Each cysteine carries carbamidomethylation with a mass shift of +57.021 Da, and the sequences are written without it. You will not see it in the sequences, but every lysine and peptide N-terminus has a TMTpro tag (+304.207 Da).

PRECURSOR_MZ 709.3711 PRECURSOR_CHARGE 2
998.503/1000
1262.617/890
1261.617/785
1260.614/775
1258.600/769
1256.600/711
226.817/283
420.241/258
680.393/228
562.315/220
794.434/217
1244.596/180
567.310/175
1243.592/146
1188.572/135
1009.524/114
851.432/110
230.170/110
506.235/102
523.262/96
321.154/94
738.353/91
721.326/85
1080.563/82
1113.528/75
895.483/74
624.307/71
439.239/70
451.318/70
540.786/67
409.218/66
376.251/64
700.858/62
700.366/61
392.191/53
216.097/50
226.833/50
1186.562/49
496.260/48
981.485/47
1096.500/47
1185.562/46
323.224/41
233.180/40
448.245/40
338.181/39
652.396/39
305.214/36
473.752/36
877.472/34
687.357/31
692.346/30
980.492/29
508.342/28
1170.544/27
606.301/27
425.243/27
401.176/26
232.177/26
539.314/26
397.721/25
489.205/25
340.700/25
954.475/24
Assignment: DFLNTNAYR
Reliability: 99%
Other contenders: -
PTMs: only the fixed ones
Calculated mass: 1416.7322 Da
Precursor error: -3.2 ppm
Backbone bonds with an ion: 7 of 8
Residues whose order the peaks leave open: Y8-R9
Peak annotations:
* 338.181 = y2
* 409.218 = y3
* 523.262 = y4
* 624.307 = y5
* 738.353 = y6
* 851.432 = y7
* 998.503 = y8
* 420.241 = b1
* 567.310 = b2
* 680.393 = b3
* 794.434 = b4
* 895.483 = b5
* 1009.524 = b6
* 1080.563 = b7
* 321.154 = y2-NH3
* 392.191 = y3-NH3
* 506.235 = y4-NH3
* 606.301 = y5-H2O
* 721.326 = y6-NH3
* 980.492 = y8-H2O
* 981.485 = y8-NH3
* 877.472 = b5-H2O
* 539.314 = a2
* 652.396 = a3
* 700.366 = p-H2O²⁺
* 700.858 = p-NH3²⁺
* 401.176 = internal NTNA
* 305.214 = tag ion

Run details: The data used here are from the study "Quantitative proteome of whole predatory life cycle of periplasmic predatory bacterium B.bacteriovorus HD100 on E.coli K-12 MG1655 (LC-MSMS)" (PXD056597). The sample under study is from Bdellovibrio bacteriovorus HD100. Cell pellets boiled in SDS/DTT, SP3 cleanup, trypsin digestion, TMTpro 18-plex labelling with pooled reference, high-pH reversed-phase prefractionation into 9 pools, nano-LC C18 DDA on Orbitrap with HCD. Recorded for this sample: strain: HD100 and K-12 MG1655; material: cell pellet; genotype: wild type; medium: Ca/HEPES buffer. Enzyme: trypsin. Note that the instrument was Orbitrap Fusion Lumos.